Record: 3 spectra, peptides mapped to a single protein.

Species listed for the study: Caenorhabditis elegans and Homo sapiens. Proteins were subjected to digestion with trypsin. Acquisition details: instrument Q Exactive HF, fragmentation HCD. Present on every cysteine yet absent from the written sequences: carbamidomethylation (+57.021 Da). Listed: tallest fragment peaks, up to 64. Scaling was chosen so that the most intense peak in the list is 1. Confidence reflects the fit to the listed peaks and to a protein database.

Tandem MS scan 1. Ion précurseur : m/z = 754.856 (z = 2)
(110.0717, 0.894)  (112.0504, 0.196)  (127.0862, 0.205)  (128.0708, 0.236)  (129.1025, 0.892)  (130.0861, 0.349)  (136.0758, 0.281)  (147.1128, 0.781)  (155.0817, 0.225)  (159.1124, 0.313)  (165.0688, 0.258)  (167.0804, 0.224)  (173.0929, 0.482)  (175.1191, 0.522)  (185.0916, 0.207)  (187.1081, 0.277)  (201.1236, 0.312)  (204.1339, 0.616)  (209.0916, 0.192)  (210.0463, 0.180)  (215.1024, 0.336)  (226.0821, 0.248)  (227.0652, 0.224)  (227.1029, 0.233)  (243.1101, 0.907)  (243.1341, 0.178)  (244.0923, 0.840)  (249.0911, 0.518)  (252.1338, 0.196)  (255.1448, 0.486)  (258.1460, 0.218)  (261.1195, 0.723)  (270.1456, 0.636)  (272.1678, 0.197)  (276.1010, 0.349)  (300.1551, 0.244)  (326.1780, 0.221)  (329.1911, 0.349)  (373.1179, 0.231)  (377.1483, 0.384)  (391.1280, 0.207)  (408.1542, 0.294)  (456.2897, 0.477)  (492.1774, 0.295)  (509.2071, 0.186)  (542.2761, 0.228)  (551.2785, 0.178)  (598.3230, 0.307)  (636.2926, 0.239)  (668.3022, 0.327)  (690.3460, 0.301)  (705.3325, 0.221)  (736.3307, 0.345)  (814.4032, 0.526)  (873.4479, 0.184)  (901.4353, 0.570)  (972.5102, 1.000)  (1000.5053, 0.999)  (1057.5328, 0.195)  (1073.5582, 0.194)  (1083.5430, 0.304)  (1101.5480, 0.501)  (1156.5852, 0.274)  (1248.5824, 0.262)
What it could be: {"RQLAESESVTM[Oxidation]QN": "confident"}
Annotated peaks: y2 261.12; y3 408.15; y4 509.21; b5 598.32; b7 814.40; b8 901.44; b9 1000.51; b10 1101.55; b10++ 551.28; b11 1248.58; y2-H2O 243.11; y2-NH3 244.09; y3-NH3 391.13; y4-NH3 492.18; b10-H2O 1083.54; b10-H2O++ 542.28; a9 972.51; a10 1073.56; int TM[Oxidation]Q 377.15

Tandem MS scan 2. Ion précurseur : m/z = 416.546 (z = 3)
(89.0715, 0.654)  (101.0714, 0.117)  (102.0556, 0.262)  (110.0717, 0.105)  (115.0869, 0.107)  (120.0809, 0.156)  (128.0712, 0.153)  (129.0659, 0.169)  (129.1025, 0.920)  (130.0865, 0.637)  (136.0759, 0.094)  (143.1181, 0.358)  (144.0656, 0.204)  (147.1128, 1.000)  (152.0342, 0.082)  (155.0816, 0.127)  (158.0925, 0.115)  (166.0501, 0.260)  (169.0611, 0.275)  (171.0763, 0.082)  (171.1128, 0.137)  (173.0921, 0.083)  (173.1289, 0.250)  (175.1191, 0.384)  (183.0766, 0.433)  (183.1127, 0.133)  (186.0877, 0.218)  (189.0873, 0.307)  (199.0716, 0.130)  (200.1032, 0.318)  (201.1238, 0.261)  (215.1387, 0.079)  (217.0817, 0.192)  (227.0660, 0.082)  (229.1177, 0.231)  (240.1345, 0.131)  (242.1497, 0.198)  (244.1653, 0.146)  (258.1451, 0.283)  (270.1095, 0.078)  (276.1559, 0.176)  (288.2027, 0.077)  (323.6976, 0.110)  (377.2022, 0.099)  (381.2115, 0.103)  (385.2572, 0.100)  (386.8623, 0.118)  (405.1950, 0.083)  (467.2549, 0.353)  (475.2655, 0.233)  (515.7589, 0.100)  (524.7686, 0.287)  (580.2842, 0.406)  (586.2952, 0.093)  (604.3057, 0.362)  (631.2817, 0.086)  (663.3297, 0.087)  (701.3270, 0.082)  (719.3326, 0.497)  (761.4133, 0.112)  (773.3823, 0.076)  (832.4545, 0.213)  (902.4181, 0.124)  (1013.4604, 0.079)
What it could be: {"AQDTADRLTEK": "confident"}
Annotated peaks: y1 147.11; y2 276.16; y3 377.20; y5++ 323.70; y6 761.41; y6++ 381.21; y7 832.45; y8++ 467.25; y9++ 524.77; b2 200.10; y1-H2O 129.10; y1-NH3 130.09; y2-H2O 258.15; y9-H2O++ 515.76; y10-NH3++ 580.28; b2-NH3 183.08; immonium Q 101.07; immonium E 102.06

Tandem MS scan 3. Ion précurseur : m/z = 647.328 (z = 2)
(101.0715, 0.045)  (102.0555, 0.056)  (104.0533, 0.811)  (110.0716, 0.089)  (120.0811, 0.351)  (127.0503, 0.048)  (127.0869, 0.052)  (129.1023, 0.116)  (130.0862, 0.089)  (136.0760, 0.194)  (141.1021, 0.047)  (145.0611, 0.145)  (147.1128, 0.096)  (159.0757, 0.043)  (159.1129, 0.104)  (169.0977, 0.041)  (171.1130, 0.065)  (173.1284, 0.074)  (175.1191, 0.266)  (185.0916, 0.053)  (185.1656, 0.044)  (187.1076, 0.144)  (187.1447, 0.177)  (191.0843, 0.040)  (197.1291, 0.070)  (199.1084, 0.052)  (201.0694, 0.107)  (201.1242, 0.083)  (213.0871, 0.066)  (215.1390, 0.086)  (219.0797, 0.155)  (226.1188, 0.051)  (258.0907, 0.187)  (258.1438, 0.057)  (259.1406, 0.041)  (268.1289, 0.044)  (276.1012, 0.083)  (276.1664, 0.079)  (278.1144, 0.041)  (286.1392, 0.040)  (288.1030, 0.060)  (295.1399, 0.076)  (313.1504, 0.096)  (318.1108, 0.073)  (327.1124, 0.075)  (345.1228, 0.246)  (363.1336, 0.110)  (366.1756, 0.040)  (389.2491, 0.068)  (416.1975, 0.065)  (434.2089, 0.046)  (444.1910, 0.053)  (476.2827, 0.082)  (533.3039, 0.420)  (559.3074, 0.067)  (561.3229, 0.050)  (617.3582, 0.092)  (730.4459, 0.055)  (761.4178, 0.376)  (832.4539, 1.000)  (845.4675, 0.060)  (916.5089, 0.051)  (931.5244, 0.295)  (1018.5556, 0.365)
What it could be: {"GSMSVADLGSLTR": "confident"}
Annotated peaks: y1 175.12; y2 276.17; y3 389.25; y4 476.28; y5 533.30; y7 761.42; y8 832.45; y9 931.52; y10 1018.56; b2 145.06; b3 276.10; b4 363.13; y2-NH3 259.14; b2-H2O 127.05; b3-H2O 258.09; b4-H2O 345.12; b5-H2O 444.19; int SV-CO 159.11; int SV-H2O 169.10; int VA 171.11; int SL-CO 173.13; int SV 187.11; int LT-CO 187.14; int SM-CO 191.08; int LT-H2O 197.13; int SM-H2O 201.07; int SL 201.12; int LT 215.14; int SM 219.08; int SVA 258.14; int VAD 286.14; immonium M 104.05

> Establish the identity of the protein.
Paramyosin (unc-15, P10567, Caenorhabditis elegans).

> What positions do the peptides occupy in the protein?
GSMSVADLGSLTR (25-37), AQDTADRLTEK (792-802), RQLAESESVTMQN (808-820).

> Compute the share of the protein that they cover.
4% of the sequence (37 out of 872 residues).